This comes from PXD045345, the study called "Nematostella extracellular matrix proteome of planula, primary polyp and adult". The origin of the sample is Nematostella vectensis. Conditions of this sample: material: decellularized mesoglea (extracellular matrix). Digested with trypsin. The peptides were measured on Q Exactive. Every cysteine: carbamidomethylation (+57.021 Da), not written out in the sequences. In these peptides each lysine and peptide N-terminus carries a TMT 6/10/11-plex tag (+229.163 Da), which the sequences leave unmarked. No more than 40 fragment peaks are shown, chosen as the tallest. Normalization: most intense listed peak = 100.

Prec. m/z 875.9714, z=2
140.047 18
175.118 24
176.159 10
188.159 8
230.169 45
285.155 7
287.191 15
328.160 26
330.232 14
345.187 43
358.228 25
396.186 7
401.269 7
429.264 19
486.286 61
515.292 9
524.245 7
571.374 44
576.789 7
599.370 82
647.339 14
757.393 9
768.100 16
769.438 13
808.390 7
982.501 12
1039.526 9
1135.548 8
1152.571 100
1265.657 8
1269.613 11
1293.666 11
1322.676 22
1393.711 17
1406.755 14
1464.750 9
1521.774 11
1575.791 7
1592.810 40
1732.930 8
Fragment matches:
mz,ion
175.12,y1 +R
345.19,y3 +P(ox)G
515.29,y5 +GI
757.39,y8 +GAN
982.50,y10 +PQ
1039.53,y11 +G
1152.57,y12 +P(ox)
576.79,y12^2
1265.66,y13 +L
1322.68,y14 +G
1393.71,y15 +A
1464.75,y16 +A
287.19,b1 +G
358.23,b2 +A
429.26,b3 +A
486.29,b4 +G
599.37,b5 +L
769.44,b7 +P(ox)G
1293.67,b13
1406.76,b14 +I
328.16,y3-NH3
1135.55,y12-NH3
330.23,a2
401.27,a3
571.37,a5
285.16,internal NGI
396.19,internal P(ox)GPQ
524.25,internal P(ox)GPQGA
230.17,cleaved tag
Candidate: GAAGLP(ox)GPQGANGIP(ox)GR
Assignment confidence: 75%
Close rivals: anything else 25%